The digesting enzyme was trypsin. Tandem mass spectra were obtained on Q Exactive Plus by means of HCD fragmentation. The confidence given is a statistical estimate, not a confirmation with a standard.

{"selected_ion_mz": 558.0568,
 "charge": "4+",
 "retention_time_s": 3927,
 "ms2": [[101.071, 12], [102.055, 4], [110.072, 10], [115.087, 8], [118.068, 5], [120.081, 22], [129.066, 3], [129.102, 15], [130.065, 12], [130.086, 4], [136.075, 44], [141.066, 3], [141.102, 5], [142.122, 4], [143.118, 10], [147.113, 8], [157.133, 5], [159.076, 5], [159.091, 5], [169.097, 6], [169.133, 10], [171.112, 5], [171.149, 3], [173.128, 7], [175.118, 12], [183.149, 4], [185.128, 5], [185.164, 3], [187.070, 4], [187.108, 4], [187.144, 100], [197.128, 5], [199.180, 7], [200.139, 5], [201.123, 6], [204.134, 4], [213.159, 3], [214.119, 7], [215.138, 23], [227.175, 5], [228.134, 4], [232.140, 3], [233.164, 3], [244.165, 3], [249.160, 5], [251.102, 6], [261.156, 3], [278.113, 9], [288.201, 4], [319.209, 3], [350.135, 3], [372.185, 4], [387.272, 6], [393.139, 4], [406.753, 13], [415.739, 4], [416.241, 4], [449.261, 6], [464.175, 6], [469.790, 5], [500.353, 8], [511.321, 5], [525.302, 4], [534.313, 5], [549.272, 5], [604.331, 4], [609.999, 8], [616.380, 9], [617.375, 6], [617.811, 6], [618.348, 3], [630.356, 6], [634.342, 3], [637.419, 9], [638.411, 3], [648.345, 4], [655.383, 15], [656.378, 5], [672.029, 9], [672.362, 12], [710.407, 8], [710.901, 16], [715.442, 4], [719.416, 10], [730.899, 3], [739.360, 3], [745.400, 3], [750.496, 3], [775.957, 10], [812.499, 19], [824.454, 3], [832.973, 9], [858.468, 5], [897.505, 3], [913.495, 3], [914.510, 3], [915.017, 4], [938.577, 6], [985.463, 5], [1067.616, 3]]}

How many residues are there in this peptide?
Its length is 18 residues.

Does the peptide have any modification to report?
Yes, report a diglycine remnant of ubiquitin on K9.

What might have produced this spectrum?
TLADYDIQK(+114.04)ESTLHLVLR - 90%

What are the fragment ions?
| m/z | ion |
|---|---|
| 101.071 | imm Q |
| 102.055 | imm E |
| 110.072 | imm H |
| 136.075 | imm Y |
| 157.133 | int(LA-CO) |
| 159.076 | int(AD-CO) |
| 175.118 | y1 |
| 185.128 | int(LA) |
| 185.164 | int(LV-CO) |
| 187.070 | int(AD) |
| 187.144 | a2 |
| 197.128 | b2-H2O |
| 213.159 | int(LV) |
| 215.138 | b2 |
| 288.201 | y2 |
| 319.209 | y5++ |
| 350.135 | int(ADY) |
| 372.185 | int(K(+114.04)E) |
| 387.272 | y3 |
| 469.790 | y8++ |
| 500.353 | y4 |
| 525.302 | y9-H2O++ |
| 534.313 | y9++ |
| 637.419 | y5 |
| 655.383 | y10++ |
| 672.362 | y16+++ |
| 710.407 | y11-H2O++ |
| 710.901 | y11-NH3++ |
| 719.416 | y11++ |
| 750.496 | y6 |
| 775.957 | y12++ |
| 824.454 | y13-H2O++ |
| 915.017 | y14++ |
| 938.577 | y8 |
| 1067.616 | y9 |